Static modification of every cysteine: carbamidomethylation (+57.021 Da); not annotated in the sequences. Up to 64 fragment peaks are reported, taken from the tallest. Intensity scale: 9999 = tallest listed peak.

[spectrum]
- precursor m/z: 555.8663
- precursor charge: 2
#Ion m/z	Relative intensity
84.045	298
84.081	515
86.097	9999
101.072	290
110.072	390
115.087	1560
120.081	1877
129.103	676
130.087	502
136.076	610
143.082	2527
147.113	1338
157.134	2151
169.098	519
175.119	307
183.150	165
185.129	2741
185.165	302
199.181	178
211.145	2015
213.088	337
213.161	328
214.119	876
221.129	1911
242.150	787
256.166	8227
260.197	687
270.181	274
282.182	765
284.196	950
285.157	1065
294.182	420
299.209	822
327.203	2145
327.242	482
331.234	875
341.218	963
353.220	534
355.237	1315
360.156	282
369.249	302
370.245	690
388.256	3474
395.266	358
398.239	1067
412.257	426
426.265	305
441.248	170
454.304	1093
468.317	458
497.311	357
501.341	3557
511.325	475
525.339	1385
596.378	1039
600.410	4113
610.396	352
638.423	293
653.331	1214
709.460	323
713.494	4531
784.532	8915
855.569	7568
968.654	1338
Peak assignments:
L/I immonium	86.097
y8	784.532
b3	256.166
y9	855.569
y7	713.494
y6	600.410
y5	501.341
y4	388.256
internal-AL	185.129
b2	143.082
internal-AL-CO	157.134
b4	327.203
a2	115.087
y1	147.113
y10	968.654
internal-AALV	355.237
b5	398.239
internal-VLGA	341.218
internal-ALV	284.196
y3	331.234
a4	299.209
internal-LGA	242.150
y4-H2O	370.245
y2	260.197
y1-H2O	129.103
K-NH3 immonium	84.081
y1-NH3	130.087
b6	511.325
b7	610.396
internal-LV	213.161
internal-LAAL	369.249
internal-LV-CO	185.165
internal-VLG	270.181
Best hit: AALAALVLGAIK
Estimated confidence: 0.99
Alternative assignments: -
Mods: none | Molecular formula: C52H95N13O13 | Theoretical neutral mass: 1109.7172 Da | Precursor error: +0.7 ppm | Intensity explained: 79% | Backbone bonds with an ion: 10 of 11 | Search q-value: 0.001 | Species: Sordaria macrospora | Peptide ends: one end was not made by the enzyme

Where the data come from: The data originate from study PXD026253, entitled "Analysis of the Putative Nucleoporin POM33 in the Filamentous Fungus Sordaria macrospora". The specimen is from Sordaria macrospora. Cleavage enzyme: trypsin. What were the spectra measured on? Q Exactive HF. Fragments with a clear isotope pattern were recalculated as singly charged ions.